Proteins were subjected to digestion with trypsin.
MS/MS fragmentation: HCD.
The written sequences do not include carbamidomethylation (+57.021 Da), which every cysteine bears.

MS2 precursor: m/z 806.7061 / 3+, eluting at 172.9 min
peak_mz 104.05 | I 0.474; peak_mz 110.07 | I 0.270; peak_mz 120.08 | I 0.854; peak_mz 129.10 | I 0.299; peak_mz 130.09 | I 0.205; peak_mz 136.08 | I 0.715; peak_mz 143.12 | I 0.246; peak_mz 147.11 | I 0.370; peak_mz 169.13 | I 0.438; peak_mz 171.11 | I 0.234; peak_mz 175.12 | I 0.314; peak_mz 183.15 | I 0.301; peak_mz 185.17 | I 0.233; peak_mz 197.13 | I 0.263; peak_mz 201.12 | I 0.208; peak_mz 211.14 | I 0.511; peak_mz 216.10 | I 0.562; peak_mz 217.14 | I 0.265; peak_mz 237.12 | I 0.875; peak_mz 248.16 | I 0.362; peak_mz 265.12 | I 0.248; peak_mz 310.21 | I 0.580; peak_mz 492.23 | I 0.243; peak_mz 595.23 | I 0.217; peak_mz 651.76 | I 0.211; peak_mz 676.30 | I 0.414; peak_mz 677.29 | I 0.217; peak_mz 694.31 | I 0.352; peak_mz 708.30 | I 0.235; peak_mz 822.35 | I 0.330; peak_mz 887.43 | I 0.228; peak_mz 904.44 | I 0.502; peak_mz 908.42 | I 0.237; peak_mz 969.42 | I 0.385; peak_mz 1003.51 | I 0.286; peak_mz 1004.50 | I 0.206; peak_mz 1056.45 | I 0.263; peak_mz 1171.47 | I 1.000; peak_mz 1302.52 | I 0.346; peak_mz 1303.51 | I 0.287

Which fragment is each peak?
y1+ = 147.11, y2+ = 248.16, y4+ = 492.23, y6+ = 708.30, y7+ = 822.35, y8+ = 969.42, y9+ = 1056.45, y10+ = 1171.47, y11+ = 1302.52, y11++ = 651.76, b2+ = 265.12, b5+ = 595.23, b6+ = 694.31, b8+ = 904.44, b9+ = 1003.51, y1-H2O+ = 129.10, y1-NH3+ = 130.09, b6-H2O+ = 676.30, b6-NH3+ = 677.29, b8-NH3+ = 887.43, a2+ = 237.12, internal-VP-CO = 169.13, internal-PL-CO = 183.15, internal-VP = 197.13, internal-PL = 211.14, internal-NT = 216.10, internal-VPL = 310.21, imm M = 104.05, imm F = 120.08, imm Y = 136.08

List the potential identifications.
TYNTDVPLVLMN[+0.9840]SFNTDEDTK
Posterior probability: 99%